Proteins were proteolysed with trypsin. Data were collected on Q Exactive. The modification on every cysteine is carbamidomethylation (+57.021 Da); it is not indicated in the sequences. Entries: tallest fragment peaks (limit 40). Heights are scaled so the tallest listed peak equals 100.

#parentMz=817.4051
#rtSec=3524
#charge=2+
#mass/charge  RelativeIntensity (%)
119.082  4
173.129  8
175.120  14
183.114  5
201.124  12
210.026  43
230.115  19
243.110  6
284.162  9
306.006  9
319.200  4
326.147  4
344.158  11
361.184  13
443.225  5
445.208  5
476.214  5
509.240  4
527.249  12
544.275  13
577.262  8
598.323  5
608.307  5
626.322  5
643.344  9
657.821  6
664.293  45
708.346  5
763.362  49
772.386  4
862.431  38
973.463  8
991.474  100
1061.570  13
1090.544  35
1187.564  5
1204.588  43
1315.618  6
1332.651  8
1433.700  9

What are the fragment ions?
y9 991.47
y7 763.36
y6 664.29
y11 1204.59
y8 862.43
y10 1090.54
int TQ 230.12
y1 175.12
y3 361.18
b5 544.28
b5-NH3 527.25
b2 201.12
y3-NH3 344.16
y13 1433.70
b3-H2O 284.16
b6 643.34
y5 577.26
y12 1332.65
a2 173.13
y9-H2O 973.46
y12-NH3 1315.62
y12-H2O++ 657.82
int QN 243.11
b2-H2O 183.11
int TQNV 443.23
b6-NH3 626.32
int TTQN 445.21
y11-NH3 1187.56
y4 476.21
y13-H2O++ 708.35
b7 772.39

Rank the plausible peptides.
VTTQNVEVVSTDADR (confidence 99%)

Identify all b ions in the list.
b2, b5, b6 and b7.